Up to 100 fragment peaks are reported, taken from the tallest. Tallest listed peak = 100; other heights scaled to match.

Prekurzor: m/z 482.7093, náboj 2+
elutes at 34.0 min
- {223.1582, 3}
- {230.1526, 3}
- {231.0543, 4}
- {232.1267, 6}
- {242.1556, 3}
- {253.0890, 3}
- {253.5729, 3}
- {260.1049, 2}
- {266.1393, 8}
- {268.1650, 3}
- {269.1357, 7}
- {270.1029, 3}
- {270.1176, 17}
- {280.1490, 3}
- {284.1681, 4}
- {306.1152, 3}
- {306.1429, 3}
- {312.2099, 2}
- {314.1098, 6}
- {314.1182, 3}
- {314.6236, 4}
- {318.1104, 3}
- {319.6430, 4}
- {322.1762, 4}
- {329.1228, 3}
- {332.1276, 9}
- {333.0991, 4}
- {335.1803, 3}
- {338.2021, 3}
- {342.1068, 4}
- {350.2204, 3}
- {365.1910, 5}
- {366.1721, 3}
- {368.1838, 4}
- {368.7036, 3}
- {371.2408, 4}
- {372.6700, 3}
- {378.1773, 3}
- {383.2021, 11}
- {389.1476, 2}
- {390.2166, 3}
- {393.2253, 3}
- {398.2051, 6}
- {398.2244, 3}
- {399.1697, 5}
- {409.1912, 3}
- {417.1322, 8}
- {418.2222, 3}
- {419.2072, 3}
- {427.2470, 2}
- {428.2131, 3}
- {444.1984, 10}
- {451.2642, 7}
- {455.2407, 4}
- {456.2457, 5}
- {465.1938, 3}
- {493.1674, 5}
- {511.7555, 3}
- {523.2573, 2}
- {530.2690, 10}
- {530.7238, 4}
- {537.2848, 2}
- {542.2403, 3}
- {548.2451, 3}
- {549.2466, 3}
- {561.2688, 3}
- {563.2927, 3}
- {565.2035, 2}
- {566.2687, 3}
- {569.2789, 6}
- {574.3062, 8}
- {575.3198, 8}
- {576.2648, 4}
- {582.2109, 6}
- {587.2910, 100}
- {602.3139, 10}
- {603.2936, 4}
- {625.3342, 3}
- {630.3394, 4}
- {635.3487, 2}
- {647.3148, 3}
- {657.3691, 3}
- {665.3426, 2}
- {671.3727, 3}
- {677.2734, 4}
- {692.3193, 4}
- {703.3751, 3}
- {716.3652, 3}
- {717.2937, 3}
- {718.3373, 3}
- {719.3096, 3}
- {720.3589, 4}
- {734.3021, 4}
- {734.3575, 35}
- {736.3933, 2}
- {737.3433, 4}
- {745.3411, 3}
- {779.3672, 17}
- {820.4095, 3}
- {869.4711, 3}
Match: DDFGFIHN
Estimated confidence: 0.99
Modified residues: none
Molecular formula: C44H57N11O14
Precursor error: -4.8 ppm
Bond coverage: 5 of 7
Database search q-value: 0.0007
Protein: TonB-dependent outer membrane receptor ChvT (chvT, A0A0H3CCA6)
Organism: Caulobacter vibrioides
Order not shown by the fragments: H7-N8
Fragment annotation: 253.0890 (y2-17) | 270.1176 (y2) | 365.1910 (y3-18) | 366.1721 (y3-17) | 383.2021 (y3) | 455.2407 (GFIH internal) | 530.2690 (y4) | 582.2109 (b5) | 587.2910 (y5) | 734.3575 (y6)

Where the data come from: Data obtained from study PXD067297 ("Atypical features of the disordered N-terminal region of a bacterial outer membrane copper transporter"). The sample analysed here came from Caulobacter vibrioides NA1000. Experimental condition: strain: NA1000; medium: PYE. Proteolysis was carried out with trypsin. Which instrument? timsTOF Pro.